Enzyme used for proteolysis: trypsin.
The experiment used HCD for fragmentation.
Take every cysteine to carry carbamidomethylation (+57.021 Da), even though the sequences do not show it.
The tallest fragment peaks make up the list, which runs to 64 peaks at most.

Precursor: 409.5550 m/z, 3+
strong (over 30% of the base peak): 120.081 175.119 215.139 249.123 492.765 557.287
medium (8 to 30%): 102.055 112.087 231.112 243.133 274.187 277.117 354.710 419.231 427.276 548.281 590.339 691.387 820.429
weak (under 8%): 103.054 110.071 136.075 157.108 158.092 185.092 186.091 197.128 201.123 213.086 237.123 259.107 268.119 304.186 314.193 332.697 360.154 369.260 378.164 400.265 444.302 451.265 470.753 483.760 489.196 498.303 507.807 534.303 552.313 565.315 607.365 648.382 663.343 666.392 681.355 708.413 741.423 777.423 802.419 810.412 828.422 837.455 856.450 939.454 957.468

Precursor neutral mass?
Computed: 1225.643 Da. Method: (m/z − 1.00728) × 3.

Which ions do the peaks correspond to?
175.12: y1 +R; 444.30: y3 +LR; 607.37: y4 +Y; 304.19: y4²⁺; 708.41: y5 +T; 354.71: y5²⁺; 837.46: y6 +E; 419.23: y6²⁺; 492.77: y7²⁺ +F; 557.29: y8²⁺ +E; 243.13: b2 +LE; 157.11: y1-H2O; 158.09: y1-NH3; 314.19: y2-NH3; 427.28: y3-NH3; 590.34: y4-NH3; 691.39: y5-NH3; 820.43: y6-NH3; 483.76: y7-H2O²⁺; 548.28: y8-H2O²⁺; 215.14: a2; 249.12: internal EF-CO; 259.11: internal EF-H2O; 277.12: internal EF; 360.15: internal FET-H2O; 378.16: internal FET; 534.30: internal TYLR; 102.06: imm. E; 112.09: imm. R-NH3; 120.08: imm. F; 136.08: imm. Y

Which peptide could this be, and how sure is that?
LEFETYLRR, probability 99%

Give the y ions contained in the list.
y1, y3, y4, y5, y6, y7 and y8.